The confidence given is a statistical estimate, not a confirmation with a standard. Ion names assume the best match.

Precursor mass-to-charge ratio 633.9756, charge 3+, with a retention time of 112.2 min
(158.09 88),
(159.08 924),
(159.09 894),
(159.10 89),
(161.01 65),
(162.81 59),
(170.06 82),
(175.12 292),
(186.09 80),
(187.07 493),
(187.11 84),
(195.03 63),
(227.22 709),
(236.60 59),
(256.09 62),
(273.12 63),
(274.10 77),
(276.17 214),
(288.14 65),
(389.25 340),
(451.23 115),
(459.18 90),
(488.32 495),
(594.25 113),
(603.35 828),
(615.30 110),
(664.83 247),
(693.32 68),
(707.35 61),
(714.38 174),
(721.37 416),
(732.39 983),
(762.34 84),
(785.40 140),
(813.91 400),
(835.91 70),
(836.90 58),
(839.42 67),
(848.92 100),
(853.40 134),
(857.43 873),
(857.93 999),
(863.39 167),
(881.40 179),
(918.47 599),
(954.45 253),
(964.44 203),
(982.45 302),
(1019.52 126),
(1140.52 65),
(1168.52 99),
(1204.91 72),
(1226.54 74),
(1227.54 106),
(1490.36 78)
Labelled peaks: none made
Best hit: unassigned

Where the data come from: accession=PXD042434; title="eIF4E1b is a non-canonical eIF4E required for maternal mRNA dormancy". The sample comes from Danio rerio. Digestion was done with trypsin. Ions fragmented via HCD.